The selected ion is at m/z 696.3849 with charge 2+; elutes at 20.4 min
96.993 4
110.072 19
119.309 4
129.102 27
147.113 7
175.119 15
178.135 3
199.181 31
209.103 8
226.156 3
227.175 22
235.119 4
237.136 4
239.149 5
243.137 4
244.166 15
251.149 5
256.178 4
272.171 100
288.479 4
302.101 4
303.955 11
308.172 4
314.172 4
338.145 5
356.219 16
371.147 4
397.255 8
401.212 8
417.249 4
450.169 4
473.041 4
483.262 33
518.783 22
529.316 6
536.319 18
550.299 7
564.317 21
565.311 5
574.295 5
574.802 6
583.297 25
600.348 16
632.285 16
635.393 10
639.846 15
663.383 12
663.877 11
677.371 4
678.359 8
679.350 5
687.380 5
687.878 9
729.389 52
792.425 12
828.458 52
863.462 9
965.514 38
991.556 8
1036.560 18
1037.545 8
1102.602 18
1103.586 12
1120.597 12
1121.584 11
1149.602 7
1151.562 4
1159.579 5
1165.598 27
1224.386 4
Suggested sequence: ILEAHVEAKEPR (99%)
Molecular formula: C61H102N18O19
Theoretical neutral mass: 1390.7569 Da
Bond coverage: 11 of 11
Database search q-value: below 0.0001
From protein: Tripartite motif-containing protein 72 (Trim72, Q1XH17)
Location: 390-401
Taxon: Mus musculus
Matched peaks: 110.072: H immonium, 175.119: y1, 199.181: a2, 209.103: internal AH, 227.175: b2, 237.136: internal HV, 272.171: y2, 308.172: internal AHV, 314.172: internal LEA, 338.145: internal EAH, 356.219: b3, 401.212: y3, 483.262: y8²⁺, 518.783: y9²⁺, 529.316: y4, 536.319: a5, 564.317: b5, 574.295: y10-H2O²⁺, 574.802: y10-H2O²⁺+i, 583.297: y10²⁺, 600.348: y5, 639.846: y11²⁺, 663.383: b6, 687.380: precursor-H2O²⁺, 687.878: precursor-NH3²⁺, 729.389: y6, 792.425: b7, 828.458: y7, 863.462: b8, 965.514: y8, 991.556: b9, 1036.560: y9, 1102.602: b10-H2O, 1103.586: b10-NH3, 1120.597: b10, 1165.598: y10

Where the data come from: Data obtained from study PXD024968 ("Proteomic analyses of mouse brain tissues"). Biological source: Mus musculus. The enzyme used for digestion was trypsin. Fragmentation: HCD; instrument: Q Exactive HF.